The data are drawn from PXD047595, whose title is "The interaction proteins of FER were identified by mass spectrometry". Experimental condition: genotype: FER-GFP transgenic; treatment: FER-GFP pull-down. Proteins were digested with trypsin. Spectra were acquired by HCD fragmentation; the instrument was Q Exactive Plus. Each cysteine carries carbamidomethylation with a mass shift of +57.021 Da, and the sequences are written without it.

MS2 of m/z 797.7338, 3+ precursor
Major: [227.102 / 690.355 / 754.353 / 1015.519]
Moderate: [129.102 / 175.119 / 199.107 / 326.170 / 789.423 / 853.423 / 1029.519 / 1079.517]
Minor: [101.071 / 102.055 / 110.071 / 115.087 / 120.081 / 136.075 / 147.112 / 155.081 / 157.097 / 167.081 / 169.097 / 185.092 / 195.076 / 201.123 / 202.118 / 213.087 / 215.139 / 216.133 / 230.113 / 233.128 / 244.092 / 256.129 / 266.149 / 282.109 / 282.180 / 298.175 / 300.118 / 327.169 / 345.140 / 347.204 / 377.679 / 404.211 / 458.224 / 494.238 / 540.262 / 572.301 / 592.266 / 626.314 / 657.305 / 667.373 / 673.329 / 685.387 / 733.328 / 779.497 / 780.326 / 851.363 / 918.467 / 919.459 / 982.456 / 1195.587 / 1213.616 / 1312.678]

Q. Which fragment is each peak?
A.
y1 +R: 175.119
y3 +TA: 347.204
y4 +M[+15.9949]: 494.238
y5 +Y: 657.305
y6 +P: 754.353
y6++: 377.679
y7 +V: 853.423
y8 +E: 982.456
y9 +P: 1079.517
y9++: 540.262
b2 +SK: 216.133
b4 +TS: 404.211
b6 +PA: 572.301
b7 +L: 685.387
b10 +TQD: 1029.519
b12 +PS: 1213.616
b13 +V: 1312.678
y6-CH4SO: 690.355
y7-CH4SO: 789.423
y8-CH4SO: 918.467
y9-CH4SO: 1015.519
y12-NH3++: 673.329
b2-NH3: 199.107
b7-H2O: 667.373
b12-H2O: 1195.587
internal-SPA: 256.129
internal-DPS-H2O: 282.109
internal-PAL: 282.180
internal-DPS: 300.118
internal-VPE: 326.170
internal-TQD: 345.140
internal-LTQD: 458.224
internal-PALTQD: 626.314
imm(Q): 101.071
imm(E): 102.055
imm(Y): 136.075

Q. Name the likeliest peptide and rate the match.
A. SKTSPALTQDPSVPEVPYM[+15.9949]TAR
Conf.: confident
Lower-ranked matches: none in contention

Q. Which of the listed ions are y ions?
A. y1, y3, y4, y5, y6, y7, y8 and y9.

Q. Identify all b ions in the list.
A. b2, b4, b6, b7, b10, b12 and b13.

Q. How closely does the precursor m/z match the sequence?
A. +0.3 ppm, based on a calculated m/z of 797.7335.